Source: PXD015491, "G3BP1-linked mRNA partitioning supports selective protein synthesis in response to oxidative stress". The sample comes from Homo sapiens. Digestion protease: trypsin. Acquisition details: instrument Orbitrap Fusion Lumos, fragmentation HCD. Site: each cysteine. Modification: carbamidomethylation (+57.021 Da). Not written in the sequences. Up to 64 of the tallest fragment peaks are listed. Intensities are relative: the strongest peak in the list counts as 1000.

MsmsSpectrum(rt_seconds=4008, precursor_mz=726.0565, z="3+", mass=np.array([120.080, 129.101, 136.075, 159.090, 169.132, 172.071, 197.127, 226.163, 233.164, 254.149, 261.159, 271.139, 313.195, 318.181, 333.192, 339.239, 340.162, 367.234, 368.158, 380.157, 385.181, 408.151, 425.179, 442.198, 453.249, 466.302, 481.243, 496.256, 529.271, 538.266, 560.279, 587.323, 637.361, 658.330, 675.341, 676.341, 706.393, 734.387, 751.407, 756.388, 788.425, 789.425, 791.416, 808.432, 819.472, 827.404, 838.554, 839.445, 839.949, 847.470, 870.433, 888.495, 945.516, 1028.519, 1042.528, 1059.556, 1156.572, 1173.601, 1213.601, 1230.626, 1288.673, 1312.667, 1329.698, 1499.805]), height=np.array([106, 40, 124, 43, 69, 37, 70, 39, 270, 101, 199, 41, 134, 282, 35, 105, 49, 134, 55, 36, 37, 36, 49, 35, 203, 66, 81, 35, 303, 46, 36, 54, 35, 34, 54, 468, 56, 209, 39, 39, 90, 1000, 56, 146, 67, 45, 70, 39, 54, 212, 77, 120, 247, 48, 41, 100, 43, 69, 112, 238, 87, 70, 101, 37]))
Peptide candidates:
#1 IFGYPVGIVGNNGVLFSESAK[Label:13C(6)15N(2)] (99%)
Calculated monoisotopic mass: 2175.1456 Da
Precursor error: +1.0 ppm
Explained intensity: 83%
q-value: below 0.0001
Protein match: Methylcrotonoyl-CoA carboxylase beta chain, mitochondrial (MCCC2, Q9HCC0)
Location: 362-382
Taxon: Homo sapiens
Neutral mass: 2175.148 Da
Stretches of unproven order: I1-F2, P5-V6, S17-E18, A20-K21
Annotated peaks:
| m/z | ion |
|---|---|
| 120.080 | Imm-F |
| 136.075 | Imm-Y |
| 169.132 | int PV-CO |
| 172.071 | int GN |
| 197.127 | int PV |
| 226.163 | y2 |
| 233.164 | a2 |
| 254.149 | int PVG |
| 261.159 | b2 |
| 271.139 | int VGN |
| 313.195 | y3 |
| 318.181 | b3 |
| 367.234 | int PVGI |
| 368.158 | int FGY |
| 385.181 | int VGNN |
| 453.249 | a4 |
| 466.302 | int PVGIV |
| 481.243 | b4 |
| 529.271 | y5 |
| 560.279 | b5-H2O |
| 658.330 | y6-H2O |
| 676.341 | y6 |
| 706.393 | a7 |
| 734.387 | b7 |
| 789.425 | y7 |
| 791.416 | y16-NH3++ |
| 819.472 | a8 |
| 839.445 | y17-H2O++ |
| 839.949 | y17-NH3++ |
| 847.470 | b8 |
| 888.495 | y8 |
| 945.516 | y9 |
| 1042.528 | y10-NH3 |
| 1059.556 | y10 |
| 1156.572 | y11-NH3 |
| 1173.601 | y11 |
| 1213.601 | y12-NH3 |
| 1230.626 | y12 |
| 1288.673 | b13 |
| 1312.667 | y13-NH3 |
| 1329.698 | y13 |
| 1499.805 | y15 |